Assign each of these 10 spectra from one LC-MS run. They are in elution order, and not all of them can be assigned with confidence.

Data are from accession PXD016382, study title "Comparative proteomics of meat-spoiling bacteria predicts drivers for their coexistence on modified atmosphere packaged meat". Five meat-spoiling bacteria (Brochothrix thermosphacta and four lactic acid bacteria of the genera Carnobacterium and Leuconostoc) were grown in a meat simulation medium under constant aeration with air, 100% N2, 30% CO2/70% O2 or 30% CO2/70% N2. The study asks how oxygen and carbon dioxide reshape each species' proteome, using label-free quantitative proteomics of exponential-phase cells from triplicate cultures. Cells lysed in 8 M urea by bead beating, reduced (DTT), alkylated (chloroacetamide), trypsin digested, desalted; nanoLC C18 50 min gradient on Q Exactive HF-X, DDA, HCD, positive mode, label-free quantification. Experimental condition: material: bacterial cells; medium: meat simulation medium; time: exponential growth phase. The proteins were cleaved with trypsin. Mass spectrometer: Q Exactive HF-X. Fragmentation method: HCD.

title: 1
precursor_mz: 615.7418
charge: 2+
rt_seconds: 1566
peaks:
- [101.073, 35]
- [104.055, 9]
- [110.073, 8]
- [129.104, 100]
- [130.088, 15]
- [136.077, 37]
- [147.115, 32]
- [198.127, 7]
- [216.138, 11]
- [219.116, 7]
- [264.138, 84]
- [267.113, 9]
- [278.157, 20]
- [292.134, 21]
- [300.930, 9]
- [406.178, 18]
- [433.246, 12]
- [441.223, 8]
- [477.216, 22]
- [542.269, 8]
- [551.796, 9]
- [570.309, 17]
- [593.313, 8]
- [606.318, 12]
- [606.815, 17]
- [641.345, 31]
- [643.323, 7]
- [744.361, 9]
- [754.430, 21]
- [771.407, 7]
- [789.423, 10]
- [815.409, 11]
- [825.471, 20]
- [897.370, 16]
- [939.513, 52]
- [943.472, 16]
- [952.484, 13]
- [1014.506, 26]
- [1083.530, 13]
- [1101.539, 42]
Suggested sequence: ADM(ox)SDDW(diox)NTK - very low
Observed mass: 1229.469 Da
Fragment assignments:
ion	m/z
imm(M)	104.055
y(1)-17	130.088
y(1)	147.115
y(7)	897.370

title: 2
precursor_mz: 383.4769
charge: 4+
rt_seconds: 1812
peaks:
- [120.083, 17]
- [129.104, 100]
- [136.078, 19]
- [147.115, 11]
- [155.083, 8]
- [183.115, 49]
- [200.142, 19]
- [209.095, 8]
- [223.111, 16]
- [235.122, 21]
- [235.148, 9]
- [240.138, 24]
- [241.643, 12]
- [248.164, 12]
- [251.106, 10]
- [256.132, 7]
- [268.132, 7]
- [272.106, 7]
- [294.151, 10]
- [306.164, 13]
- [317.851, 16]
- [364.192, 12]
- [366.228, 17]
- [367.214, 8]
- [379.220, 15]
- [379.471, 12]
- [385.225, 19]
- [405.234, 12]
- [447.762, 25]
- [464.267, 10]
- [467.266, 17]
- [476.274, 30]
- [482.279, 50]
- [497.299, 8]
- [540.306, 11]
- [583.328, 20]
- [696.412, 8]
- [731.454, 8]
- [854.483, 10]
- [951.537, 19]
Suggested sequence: GQ(-nh3)VLAKPGTITPHTK - moderate
Observed mass: 1529.878 Da
Fragment assignments:
ion	m/z
y(1)-18	129.104
y(1)	147.115
int(PG)	155.083
int(AK)	200.142
int(PH)	235.122
a(3)	240.138
y(4)^2	241.643
y(2)	248.164
b(3)-17	251.106
int(PGT)	256.132
b(3)	268.132
y(9)^3	317.851
b(4)-17	364.192
y(3)-18	367.214
parent-17^4	379.220
parent-17^4 iso1	379.471
y(3)	385.225
y(4)-18	464.267
y(9)-18^2	467.266
y(9)^2	476.274
y(4)	482.279
y(5)	583.328
y(6)	696.412
y(8)	854.483
y(9)	951.537

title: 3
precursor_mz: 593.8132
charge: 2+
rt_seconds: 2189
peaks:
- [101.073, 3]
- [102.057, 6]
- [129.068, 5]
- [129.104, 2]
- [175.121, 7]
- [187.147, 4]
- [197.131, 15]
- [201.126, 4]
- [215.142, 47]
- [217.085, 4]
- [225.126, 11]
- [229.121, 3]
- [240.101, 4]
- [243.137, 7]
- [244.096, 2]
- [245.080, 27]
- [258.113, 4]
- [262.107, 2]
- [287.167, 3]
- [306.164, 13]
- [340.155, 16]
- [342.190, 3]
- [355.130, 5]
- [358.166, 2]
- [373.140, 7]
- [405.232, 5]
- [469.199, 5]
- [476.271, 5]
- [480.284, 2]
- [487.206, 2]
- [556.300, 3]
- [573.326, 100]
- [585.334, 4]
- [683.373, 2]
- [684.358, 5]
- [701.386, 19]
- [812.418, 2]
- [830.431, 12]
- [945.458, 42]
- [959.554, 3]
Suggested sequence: unassigned
Observed mass: 1185.612 Da

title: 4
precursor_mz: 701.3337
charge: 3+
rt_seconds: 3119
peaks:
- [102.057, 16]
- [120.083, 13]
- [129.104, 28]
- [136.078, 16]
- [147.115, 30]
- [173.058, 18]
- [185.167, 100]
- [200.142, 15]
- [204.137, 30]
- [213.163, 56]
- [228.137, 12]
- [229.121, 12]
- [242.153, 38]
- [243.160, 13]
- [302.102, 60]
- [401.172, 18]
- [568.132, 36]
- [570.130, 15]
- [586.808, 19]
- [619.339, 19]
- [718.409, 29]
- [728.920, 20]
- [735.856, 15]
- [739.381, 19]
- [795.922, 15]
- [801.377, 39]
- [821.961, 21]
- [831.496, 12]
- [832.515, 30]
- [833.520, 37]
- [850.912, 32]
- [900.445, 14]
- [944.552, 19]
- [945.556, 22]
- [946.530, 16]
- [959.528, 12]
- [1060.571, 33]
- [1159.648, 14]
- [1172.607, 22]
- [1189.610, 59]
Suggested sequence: DGEVVMFENTRFEDIDGK isolated at M+1 - high
Theoretical neutral mass: 2099.9470 Da
Bonds covered: 7 of 17
Observed mass: 2100.979 Da (M+1 peak)
Fragment assignments:
ion	m/z
imm(E)	102.057
imm(F)	120.083
y(1)-18	129.104
y(1)	147.115
b(2)	173.058
y(2)	204.137
b(3)	302.102
b(4)	401.172
y(12)^2	735.856
y(13)^2	801.377
y(14)^2	850.912
y(15)^2	900.445

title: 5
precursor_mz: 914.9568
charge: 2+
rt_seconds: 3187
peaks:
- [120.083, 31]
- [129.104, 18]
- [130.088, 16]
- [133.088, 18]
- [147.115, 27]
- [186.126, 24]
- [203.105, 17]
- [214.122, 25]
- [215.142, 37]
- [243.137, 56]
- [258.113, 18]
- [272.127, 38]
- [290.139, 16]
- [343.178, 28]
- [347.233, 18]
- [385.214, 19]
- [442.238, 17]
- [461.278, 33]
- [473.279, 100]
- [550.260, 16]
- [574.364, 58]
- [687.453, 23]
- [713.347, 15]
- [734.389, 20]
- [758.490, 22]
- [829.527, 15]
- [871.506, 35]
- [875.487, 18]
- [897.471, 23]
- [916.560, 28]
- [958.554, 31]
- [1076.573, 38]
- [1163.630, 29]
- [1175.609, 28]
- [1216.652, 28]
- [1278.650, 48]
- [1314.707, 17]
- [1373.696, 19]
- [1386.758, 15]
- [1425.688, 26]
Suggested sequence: TTSLM(ox)DSC(cam)SAAILNSLK isolated at M+1 - very high
Theoretical neutral mass: 1826.8754 Da
Bonds covered: 13 of 16
Observed mass: 1827.899 Da (M+1 peak)
Fragment assignments:
ion	m/z
y(1)-18	129.104
y(1)-17	130.088
y(1)	147.115
b(2)	203.105
b(3)-18	272.127
b(3)	290.139
y(3)	347.233
b(4)-18	385.214
y(4)	461.278
b(5)	550.260
y(5)	574.364
y(6)	687.453
y(13)^2	713.347
y(7)	758.490
y(8)	829.527
y(9)	916.560
y(11)	1163.630
y(12)	1278.650
y(13)	1425.688

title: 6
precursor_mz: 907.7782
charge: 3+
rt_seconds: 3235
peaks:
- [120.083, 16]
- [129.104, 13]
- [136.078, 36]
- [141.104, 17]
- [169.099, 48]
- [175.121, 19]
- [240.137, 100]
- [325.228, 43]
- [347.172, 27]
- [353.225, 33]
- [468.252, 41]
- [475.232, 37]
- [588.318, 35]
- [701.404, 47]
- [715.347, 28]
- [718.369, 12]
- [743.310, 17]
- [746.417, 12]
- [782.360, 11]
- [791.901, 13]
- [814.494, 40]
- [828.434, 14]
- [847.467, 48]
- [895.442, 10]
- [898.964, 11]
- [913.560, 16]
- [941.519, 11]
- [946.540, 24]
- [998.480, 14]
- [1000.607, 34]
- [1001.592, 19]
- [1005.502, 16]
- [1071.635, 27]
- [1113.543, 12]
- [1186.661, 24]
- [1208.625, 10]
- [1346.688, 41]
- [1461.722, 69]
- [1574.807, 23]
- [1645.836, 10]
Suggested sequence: GKDGFNYLQSNSDSDFVTN(deam)LNSAVK - very low or GKDGFNYLQSNSDSDFVTNLN(deam)SAVK - very low
Same sequence; the site is what is uncertain.
Observed mass: 2720.313 Da
Fragment assignments (first sequence):
ion	m/z
imm(F)	120.083
y(1)-18	129.104
imm(Y)	136.078
b(2)-17	169.099
y(7)	746.417
b(7)	782.360
y(8)	847.467
b(8)	895.442
y(9)	946.540
b(9)-18	1005.502
y(11)	1208.625

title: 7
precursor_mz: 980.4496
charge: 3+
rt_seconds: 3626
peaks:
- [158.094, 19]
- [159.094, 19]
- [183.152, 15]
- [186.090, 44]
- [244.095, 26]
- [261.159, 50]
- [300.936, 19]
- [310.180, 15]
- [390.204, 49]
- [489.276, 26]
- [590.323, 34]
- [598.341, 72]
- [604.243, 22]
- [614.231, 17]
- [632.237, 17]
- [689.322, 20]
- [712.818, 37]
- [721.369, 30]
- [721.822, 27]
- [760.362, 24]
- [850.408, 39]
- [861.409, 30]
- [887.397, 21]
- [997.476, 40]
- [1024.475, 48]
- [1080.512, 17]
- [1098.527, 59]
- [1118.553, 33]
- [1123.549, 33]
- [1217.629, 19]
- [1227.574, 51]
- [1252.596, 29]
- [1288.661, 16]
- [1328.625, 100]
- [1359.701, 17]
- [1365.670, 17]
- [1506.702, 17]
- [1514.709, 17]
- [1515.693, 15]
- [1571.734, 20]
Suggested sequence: NEGVDTTHNPEFTMLEVYTAYTDYK isolated at M+1 - low or NEGVDTTHN(deam)PEFTMLEVYTAYTDYK - very low
Either deamidation, or the instrument picked a heavier isotope.
Observed mass: 2938.327 Da (M+1 peak)
Fragment assignments (first sequence):
ion	m/z
b(2)	244.095
y(2)	310.180
y(5)	689.322
b(13)-18^2	712.818
b(13)^2	721.822
y(6)	760.362
y(7)	861.409
y(8)	1024.475
y(9)	1123.549
y(10)	1252.596
y(11)	1365.670

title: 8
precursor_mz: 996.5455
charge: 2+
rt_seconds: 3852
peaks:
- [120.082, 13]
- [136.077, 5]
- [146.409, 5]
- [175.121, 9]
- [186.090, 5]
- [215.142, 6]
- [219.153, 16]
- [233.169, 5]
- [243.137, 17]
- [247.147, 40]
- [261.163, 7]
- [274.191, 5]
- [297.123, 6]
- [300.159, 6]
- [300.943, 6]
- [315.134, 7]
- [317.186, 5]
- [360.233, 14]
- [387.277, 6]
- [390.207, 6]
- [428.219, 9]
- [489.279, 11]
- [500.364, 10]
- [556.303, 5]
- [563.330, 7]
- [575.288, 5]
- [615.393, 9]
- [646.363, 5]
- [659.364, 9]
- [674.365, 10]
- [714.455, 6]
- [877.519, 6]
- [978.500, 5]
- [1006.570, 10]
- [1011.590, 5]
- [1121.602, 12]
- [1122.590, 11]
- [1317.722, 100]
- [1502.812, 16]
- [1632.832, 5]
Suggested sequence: VFLEGQPVDEYVDLLVR isolated at M+1 - very high
Theoretical neutral mass: 1990.0411 Da
Bonds covered: 13 of 16
Observed mass: 1991.076 Da (M+1 peak)
Fragment assignments:
ion	m/z
imm(F)	120.082
imm(Y)	136.077
y(1)	175.121
int(GQ)	186.090
int(LE-28)	215.142
a(2)	219.153
int(FL-28)	233.169
int(LE)	243.137
b(2)	247.147
int(FL)	261.163
y(2)	274.191
int(EGQ-18)	297.123
int(LEG)	300.159
int(EGQ)	315.134
b(3)	360.233
y(3)	387.277
int(FLE)	390.207
int(LEGQ)	428.219
b(4)	489.279
y(4)	500.364
y(5)	615.393
a(6)	646.363
y(11)^2	659.364
b(6)	674.365
y(6)	714.455
y(7)	877.519
y(8)	1006.570
y(9)	1121.602
y(11)	1317.722
y(13)	1502.812

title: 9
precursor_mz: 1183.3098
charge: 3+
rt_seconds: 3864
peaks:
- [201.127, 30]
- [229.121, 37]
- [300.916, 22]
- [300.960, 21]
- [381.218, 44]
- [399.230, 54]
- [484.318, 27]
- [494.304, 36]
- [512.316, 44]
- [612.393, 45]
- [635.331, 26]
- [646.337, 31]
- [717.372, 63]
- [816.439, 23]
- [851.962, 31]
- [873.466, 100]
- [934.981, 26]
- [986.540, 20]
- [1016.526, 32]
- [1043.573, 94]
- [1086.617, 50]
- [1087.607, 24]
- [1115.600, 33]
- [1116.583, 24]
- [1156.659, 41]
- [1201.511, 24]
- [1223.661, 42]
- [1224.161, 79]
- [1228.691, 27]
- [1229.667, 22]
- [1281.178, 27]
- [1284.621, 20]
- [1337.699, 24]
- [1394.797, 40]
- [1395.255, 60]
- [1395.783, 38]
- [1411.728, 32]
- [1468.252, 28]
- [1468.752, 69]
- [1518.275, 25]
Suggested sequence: EVLGLVNFNN(deam)PSPLAAHSETWLLGIGVASQAQGR isolated at M+1 - low or EVLGLVNFNNPSPLAAHSETWLLGIGVASQAQGR isolated at M+2 - very low or EVLGLVNFN(deam)NPSPLAAHSETWLLGIGVASQAQGR isolated at M+1 - very low or EVLGLVN(deam)FNNPSPLAAHSETWLLGIGVASQAQGR isolated at M+1 - very low
Either deamidation, or the instrument picked a heavier isotope.
Observed mass: 3546.908 Da (M+1 peak)
Fragment assignments (first sequence):
ion	m/z
a(2)	201.127
b(2)	229.121
b(4)-18	381.218
b(4)	399.230
a(5)	484.318
b(5)-18	494.304
b(5)	512.316
y(6)	646.337
y(7)	717.372
y(8)	816.439
y(9)	873.466
b(9)	986.540
y(11)	1043.573
y(12)	1156.659
y(24)^2	1223.661
y(24)^2 iso1	1224.161
b(24)^2	1281.178
b(25)^2	1337.699
y(27)^2	1411.728
y(28)^2	1468.752
y(29)^2	1518.275

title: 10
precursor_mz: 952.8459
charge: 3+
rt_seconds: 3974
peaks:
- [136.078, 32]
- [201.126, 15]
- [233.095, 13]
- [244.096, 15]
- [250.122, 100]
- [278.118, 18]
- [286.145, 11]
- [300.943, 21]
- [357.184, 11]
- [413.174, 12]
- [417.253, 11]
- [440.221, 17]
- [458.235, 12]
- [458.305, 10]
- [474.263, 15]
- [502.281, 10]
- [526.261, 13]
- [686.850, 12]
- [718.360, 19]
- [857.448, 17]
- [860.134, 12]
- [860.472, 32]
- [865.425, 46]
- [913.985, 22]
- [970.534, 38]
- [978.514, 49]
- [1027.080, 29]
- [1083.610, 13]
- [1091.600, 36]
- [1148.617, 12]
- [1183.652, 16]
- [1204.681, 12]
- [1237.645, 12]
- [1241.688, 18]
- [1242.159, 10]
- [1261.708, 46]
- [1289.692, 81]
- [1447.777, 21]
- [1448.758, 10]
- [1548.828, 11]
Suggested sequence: NYPDAELIILLIDERPEEVTDIER isolated at M+1 - high
Theoretical neutral mass: 2854.4600 Da
Bonds covered: 9 of 23
Observed mass: 2855.516 Da (M+1 peak)
Fragment assignments:
ion	m/z
imm(Y)	136.078
int(VT)	201.126
a(2)	250.122
b(2)	278.118
int(PDAE)	413.174
y(3)	417.253
int(PDAEL)	526.261
y(11)^2	686.850
y(14)^2	857.448
y(22)^3	860.134
y(22)^3 iso1	860.472
y(15)^2	913.985
y(16)^2	970.534
y(17)^2	1027.080
y(18)^2	1083.610
y(20)^2	1183.652
y(22)^2	1289.692